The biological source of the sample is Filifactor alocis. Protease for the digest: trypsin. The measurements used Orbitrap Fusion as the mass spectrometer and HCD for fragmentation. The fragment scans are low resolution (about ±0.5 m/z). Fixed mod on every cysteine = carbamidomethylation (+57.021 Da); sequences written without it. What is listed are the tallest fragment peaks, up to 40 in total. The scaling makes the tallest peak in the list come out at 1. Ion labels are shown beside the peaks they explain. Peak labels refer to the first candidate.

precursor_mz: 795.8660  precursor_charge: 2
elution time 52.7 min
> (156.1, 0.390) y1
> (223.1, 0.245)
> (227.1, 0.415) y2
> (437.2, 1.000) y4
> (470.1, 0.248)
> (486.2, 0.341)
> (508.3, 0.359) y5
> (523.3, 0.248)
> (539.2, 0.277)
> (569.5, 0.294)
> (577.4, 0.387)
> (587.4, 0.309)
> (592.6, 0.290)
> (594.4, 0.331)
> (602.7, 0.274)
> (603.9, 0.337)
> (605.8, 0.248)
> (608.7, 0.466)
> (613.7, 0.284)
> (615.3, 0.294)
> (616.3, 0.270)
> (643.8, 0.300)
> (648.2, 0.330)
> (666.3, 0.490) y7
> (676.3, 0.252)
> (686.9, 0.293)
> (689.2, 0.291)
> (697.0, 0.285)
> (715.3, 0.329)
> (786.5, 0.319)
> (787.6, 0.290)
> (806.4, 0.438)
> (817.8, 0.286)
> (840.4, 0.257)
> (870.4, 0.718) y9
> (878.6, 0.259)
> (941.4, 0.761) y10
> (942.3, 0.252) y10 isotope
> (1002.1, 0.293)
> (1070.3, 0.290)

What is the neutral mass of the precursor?
1589.717 Da, calculated as (m/z − 1.00728) × 2.

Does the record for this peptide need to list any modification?
The answer is yes: oxidation on M9.

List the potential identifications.
GVYSNEAGM(+15.99)GTAPIAH (99%)